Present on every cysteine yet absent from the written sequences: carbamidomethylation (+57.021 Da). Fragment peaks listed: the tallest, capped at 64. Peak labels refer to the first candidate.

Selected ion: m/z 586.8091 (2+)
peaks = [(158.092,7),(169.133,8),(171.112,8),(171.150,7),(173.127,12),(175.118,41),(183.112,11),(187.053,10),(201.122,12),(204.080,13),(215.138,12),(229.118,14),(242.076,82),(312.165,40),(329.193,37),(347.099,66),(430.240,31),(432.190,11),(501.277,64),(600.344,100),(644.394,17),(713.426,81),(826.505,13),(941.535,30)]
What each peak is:
y1 +R	175.118
y3 +PG	329.193
y4 +T	430.240
y5 +A	501.277
y7 +VI	713.426
y8 +I	826.505
b3 +GCE	347.099
y1-NH3	158.092
y3-NH3	312.165
Ranking:
1) GCEIVIATPGR (90%)
2) GCEIIVATPGR (5%)
The order of two neighbouring residues is in doubt.
Mods: only the fixed ones; Calculated monoisotopic mass: 1171.6019 Da; Precursor error: +1.5 ppm; Intensity explained: 52%; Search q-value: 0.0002

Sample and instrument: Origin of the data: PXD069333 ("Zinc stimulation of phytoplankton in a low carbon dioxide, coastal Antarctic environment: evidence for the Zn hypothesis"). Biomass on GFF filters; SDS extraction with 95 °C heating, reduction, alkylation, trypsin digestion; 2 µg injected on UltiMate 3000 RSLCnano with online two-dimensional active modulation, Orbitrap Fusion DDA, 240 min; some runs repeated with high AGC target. Sample conditions: organism: marine phytoplankton community (marine metagenome); material: seawater particulate biomass on GFF filter; setting: coastal Antarctic surface ocean, shipboard incubation. Protease used: trypsin. Data acquired on Orbitrap Fusion.